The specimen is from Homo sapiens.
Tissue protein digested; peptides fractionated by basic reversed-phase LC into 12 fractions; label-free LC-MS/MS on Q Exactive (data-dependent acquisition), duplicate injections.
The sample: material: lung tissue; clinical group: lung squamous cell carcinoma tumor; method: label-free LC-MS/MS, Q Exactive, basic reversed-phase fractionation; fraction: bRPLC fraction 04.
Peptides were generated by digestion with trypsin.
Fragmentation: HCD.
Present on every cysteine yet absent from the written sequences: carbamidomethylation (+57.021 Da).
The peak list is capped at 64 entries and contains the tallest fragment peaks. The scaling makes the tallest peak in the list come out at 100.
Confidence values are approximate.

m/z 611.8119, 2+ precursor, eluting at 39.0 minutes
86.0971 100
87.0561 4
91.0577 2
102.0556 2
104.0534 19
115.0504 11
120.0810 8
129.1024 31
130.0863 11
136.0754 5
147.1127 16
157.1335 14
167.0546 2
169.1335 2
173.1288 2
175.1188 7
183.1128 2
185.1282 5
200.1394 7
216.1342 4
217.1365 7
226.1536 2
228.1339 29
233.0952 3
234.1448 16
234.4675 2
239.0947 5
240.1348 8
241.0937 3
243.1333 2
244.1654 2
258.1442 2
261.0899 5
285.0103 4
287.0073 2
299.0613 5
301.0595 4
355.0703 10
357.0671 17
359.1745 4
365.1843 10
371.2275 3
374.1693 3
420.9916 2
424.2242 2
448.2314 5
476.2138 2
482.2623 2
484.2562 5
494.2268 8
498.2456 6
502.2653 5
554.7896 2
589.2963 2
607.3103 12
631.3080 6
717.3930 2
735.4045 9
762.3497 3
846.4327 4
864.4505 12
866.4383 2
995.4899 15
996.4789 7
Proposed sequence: [+43.0058]-AIMEKLEMSK [99%]
Mods: carbamylation on the N-terminus | Precursor error: -0.4 ppm | Backbone bonds with an ion: 9 of 9 | From protein: Plasma protease C1 inhibitor (SERPING1, P05155) | Organism: Homo sapiens | Precursor neutral mass: 1221.609 Da | Residues the ladder does not order: none
Ions assigned:
y1	147.11
y2	234.14
y3	365.18
y4	494.23
y5	607.31
y6	735.40
y7	864.45
y8	995.49
y8^2	498.25
y9^2	554.79
b1	115.05
b2	228.13
b3	359.17
y1-H2O	129.10
y1-NH3	130.09
y2-H2O	216.13
y4-H2O	476.21
y5-H2O	589.30
y6-H2O	717.39
y7-H2O	846.43
a1	87.06
a2	200.14
internal ME-CO	233.10
internal EK-H2O	240.13
internal LE	243.13
internal EK	258.14
internal ME	261.09
internal EKL	371.23
internal IMEK	502.27
imm. L/I	86.10
imm. E	102.06
imm. M	104.05